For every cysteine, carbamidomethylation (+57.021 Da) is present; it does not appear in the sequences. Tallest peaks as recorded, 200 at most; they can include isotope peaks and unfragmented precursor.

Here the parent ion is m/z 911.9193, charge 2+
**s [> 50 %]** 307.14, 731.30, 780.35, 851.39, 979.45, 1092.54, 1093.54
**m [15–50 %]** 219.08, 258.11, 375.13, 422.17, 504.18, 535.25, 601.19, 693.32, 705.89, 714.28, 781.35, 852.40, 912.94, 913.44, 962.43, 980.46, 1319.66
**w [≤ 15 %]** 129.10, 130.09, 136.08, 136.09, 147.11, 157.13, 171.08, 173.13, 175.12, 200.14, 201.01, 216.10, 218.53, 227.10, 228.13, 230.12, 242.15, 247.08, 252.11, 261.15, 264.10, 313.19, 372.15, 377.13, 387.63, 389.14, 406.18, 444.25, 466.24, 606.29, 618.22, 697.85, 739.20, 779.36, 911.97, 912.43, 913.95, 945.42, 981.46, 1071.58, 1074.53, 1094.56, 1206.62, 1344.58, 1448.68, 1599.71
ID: DMQENIIQASSALDCK
Reliability: 99%
Mods: only the fixed ones | Chemical formula: C73H123N21O29S2 | Bonds covered: 14 of 15 | Taxon: Homo sapiens | Precursor neutral mass: 1821.824 Da
What each peak is:
- y1-H2O, 129.10
- y1-NH3, 130.09
- y1, 147.11
- internal-NI-CO, 200.14
- a2, 219.08
- internal-NI, 228.13
- internal-IQ, 242.15
- b2, 247.08
- internal-QE, 258.11
- y2, 307.14
- internal-IQA, 313.19
- internal-QEN, 372.15
- b3, 375.13
- y3, 422.17
- b4, 504.18
- y4, 535.25
- b5-NH3, 601.19
- y5, 606.29
- b5, 618.22
- y6, 693.32
- b6-NH3, 714.28
- b6, 731.30
- y7, 780.35
- y7 isotope, 781.35
- y8, 851.39
- y8 isotope, 852.40
- y9-NH3, 962.43
- y9, 979.45
- y10-H2O, 1074.53
- y10, 1092.54
- y10 isotope, 1093.54
- y12, 1319.66

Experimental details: In terms of species, the sample is from Homo sapiens. Sample details: material: peripheral blood mononuclear cell nuclear extract; treatment: none (nuclear proteome); extract: nuclear extract, FASP digest; method: label-free, SAX fractionation; fraction: SAX pH 8. The fragments were produced by HCD.